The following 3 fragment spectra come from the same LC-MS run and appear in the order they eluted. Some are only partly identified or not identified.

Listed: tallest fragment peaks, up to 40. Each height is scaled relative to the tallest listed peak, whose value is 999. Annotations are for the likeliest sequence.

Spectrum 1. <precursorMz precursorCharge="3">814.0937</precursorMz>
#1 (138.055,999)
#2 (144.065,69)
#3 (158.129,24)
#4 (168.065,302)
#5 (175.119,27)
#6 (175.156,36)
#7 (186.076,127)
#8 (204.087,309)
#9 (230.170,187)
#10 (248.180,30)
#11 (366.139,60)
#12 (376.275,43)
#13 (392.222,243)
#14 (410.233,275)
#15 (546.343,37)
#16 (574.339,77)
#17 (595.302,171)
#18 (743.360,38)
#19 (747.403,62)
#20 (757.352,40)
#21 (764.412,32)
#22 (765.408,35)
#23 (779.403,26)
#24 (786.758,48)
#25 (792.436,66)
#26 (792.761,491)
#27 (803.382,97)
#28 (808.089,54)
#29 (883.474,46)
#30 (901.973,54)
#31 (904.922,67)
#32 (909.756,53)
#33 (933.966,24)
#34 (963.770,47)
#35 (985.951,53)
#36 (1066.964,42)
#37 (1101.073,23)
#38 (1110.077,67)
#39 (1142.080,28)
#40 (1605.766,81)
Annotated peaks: 376.275 (y1 +K(tmt)); 779.403 (y9(2+)); 933.966 (y12(2+) +PPD); 574.339 (b3 +ESK(tmt)); 883.474 (b6 +PPD); 765.408 (b10(2+)); 747.403 (y9-CH4SO(2+)); 901.973 (y12-CH4SO(2+)); 546.343 (a3); 792.761 (parent-CH4SO(3+)); 808.089 (parent-H2O(3+)); 230.170 (tag ion)
Top candidate: ESK(tmt)PPDSSK(tmt)DEC(cam)M(ox)VK(tmt)
Probability correct: 0.70

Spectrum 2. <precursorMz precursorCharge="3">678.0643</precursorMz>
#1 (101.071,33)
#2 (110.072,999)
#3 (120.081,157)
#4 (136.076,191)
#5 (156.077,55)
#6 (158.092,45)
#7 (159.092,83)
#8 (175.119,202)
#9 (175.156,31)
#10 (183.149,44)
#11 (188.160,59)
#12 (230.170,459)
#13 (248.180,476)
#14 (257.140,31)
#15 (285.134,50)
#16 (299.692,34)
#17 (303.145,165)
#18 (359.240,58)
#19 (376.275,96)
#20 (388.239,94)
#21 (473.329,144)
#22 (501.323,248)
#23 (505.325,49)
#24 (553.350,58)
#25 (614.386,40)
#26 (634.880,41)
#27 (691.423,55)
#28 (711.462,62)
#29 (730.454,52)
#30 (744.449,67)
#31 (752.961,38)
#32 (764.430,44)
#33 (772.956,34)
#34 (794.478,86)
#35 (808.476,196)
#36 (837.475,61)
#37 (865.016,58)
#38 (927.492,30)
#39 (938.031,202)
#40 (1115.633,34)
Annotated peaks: 175.119 (y1 +R); 359.240 (y3 +IA); 764.430 (y6 +LYE); 927.492 (y7 +Y); 553.350 (b5(2+)); 634.880 (b6(2+) +Y); 772.956 (b8(2+) +LY); 837.475 (b9(2+) +E); 158.092 (y1-NH3); 120.081 (immonium F); 136.076 (immonium Y); 159.092 (immonium W); 230.170 (tag ion)
Top candidate: (tmt)-KFWGK(tmt)YLYEIAR
Probability correct: 0.60
Other candidates: K(tmt)FWGK(tmt)YLYEIAR (0.35)
The fragments leave the site open.
Source protein: Albumin (ALB, P02769)

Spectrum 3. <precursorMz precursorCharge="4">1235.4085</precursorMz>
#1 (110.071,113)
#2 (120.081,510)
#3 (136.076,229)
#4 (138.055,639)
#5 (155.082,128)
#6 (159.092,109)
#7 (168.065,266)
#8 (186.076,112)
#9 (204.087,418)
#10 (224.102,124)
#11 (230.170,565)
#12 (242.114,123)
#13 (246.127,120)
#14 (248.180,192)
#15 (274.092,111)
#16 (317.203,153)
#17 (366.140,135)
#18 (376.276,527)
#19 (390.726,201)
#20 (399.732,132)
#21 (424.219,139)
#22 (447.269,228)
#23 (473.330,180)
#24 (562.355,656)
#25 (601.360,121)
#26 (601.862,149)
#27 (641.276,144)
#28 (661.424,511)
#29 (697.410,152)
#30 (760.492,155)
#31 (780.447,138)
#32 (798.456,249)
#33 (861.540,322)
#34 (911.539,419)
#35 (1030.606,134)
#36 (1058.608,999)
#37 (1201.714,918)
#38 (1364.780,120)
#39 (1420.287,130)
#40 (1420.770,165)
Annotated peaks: 376.276 (y1 +K(tmt)); 562.355 (y2 +W); 661.424 (y3 +V); 760.492 (y4 +V); 861.540 (y5 +T); 1201.714 (y9); 601.360 (y9(2+)); 1364.780 (y10 +Y); 317.203 (b1 +(tmt)-S); 697.410 (b5); 798.456 (b6 +T); 911.539 (b7 +L); 1058.608 (b8 +F); 1420.287 (b23(2+)); 1030.606 (y7-NH3); 780.447 (b6-H2O); 155.082 (internal-PG); 224.102 (internal-PGS-H2O); 242.114 (internal-PGS); 641.276 (internal-PPSTEE); 120.081 (immonium F); 136.076 (immonium Y); 159.092 (immonium W); 230.170 (tag ion); 601.862 (y9(2+) M+1)
Top candidate: (tmt)-SPPSVTLFPPSTEELN(deam)GNK(tmt)ATLVC(cam)LISDFYPGSVTVVWK(tmt)
Probability correct: 0.60
Other candidates: (tmt)-SPPSVTLFPPSTEELNGN(deam)K(tmt)ATLVC(cam)LISDFYPGSVTVVWK(tmt) (0.10)
The fragments leave the site open.

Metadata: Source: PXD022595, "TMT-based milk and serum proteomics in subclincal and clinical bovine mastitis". The sample under study is from Bos taurus. Sample details: material: serum. The proteins had been digested by trypsin. Instrument: Q Exactive.